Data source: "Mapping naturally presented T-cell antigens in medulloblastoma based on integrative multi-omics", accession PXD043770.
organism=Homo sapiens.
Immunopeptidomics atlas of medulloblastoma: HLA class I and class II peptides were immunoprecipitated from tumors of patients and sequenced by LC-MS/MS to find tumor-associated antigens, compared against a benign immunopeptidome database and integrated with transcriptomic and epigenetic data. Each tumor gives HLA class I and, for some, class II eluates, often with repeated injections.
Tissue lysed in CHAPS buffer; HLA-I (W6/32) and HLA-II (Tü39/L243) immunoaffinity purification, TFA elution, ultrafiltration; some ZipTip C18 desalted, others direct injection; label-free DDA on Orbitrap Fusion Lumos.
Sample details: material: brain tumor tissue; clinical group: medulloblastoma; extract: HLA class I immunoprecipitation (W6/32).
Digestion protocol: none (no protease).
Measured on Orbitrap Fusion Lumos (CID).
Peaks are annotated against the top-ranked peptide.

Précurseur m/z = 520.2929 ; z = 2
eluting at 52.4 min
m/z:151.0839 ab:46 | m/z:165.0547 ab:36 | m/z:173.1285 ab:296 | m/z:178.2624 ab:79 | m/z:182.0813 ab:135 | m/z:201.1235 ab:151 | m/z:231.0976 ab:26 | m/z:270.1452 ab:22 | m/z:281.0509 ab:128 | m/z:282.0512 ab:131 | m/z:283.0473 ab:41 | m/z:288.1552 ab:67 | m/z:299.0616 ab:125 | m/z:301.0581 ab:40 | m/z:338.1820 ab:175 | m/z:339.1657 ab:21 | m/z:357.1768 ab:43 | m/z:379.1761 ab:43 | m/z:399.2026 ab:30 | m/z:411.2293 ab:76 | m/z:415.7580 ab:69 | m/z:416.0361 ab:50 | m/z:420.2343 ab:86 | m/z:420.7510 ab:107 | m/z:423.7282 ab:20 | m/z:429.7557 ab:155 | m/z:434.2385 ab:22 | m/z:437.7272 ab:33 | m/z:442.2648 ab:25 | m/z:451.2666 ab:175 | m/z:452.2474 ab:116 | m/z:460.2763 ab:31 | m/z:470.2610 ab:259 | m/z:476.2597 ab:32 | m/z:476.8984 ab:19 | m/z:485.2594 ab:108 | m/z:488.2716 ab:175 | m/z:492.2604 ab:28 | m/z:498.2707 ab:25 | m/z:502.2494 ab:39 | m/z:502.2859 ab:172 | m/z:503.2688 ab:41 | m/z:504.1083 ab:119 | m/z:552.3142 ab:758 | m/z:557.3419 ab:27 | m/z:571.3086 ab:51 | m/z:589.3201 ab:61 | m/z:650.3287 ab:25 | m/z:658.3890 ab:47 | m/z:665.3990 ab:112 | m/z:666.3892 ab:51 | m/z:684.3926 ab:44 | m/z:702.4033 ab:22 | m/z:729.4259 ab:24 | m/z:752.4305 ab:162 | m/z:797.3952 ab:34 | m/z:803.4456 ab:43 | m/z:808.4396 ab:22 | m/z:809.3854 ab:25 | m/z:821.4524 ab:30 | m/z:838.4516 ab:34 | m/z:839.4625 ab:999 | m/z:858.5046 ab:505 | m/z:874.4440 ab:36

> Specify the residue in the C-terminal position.
Tyrosine, Y.

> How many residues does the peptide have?
9 residues in total.

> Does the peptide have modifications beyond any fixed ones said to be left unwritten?
No, there is none to report.

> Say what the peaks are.
173.1285 a2, 182.0813 y1, 201.1235 b2, 270.1452 b3-H2O, 288.1552 b3, 338.1820 y2, 357.1768 b4-H2O, 411.2293 y7-H2O(2+), 420.2343 y7(2+), 420.7510 b8-H2O(2+), 429.7557 b8(2+), 434.2385 y3-NH3, 451.2666 y3, 460.2763 a5, 470.2610 b5-H2O, 488.2716 b5, 552.3142 y4, 571.3086 b6-H2O, 589.3201 b6, 665.3990 y5, 684.3926 b7-H2O, 702.4033 b7, 752.4305 y6, 821.4524 y7-H2O, 839.4625 y7, 858.5046 b8

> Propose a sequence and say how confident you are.
  SISSITIRY, 99%

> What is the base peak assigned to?
The peak at m/z 839.4625 is assigned to y7, which represents the last 7 residues (SSITIRY), charge 1+.

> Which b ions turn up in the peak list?
b2, b3, b5, b6, b7 and b8.